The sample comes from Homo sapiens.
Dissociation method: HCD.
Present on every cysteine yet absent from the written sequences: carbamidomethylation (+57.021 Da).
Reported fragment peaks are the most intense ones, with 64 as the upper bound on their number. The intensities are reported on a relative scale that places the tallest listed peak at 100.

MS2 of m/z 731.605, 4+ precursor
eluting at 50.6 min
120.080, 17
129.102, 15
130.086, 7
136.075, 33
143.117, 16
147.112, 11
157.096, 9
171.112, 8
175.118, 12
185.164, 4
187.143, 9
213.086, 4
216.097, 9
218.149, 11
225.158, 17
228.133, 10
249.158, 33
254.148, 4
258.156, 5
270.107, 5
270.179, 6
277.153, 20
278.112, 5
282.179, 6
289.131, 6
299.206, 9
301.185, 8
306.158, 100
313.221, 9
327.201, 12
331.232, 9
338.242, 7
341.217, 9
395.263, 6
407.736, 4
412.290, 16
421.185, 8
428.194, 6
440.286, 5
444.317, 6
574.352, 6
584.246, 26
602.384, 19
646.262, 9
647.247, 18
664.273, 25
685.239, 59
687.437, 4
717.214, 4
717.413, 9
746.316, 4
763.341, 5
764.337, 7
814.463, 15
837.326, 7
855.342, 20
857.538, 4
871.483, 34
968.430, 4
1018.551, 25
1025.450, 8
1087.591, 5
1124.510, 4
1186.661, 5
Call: [Carbamyl]-GGSIPEEDAGKLYNTCAVFGPDGTLLAK
Confidence: fairly high
Calculated monoisotopic mass: 2922.4069 Da; Protein: Omega-amidase NIT2 (NIT2, Q9NQR4); Residues: 82-109; Species: Homo sapiens; Neutral mass: 2922.391 Da; Residues the ladder does not order: G1-V18, G23-T24
Peak assignments:
Imm-F 120.080
y1-H2O 129.102
y1-NH3 130.086
Imm-Y 136.075
y1 147.112
y2 218.149
internal GPD 270.107
internal GKL 299.206
y3-H2O 313.221
y3 331.232
y8++ 407.736
y4 444.317
y6 602.384
y7 717.413
y8 814.463
y9 871.483
y10 1018.551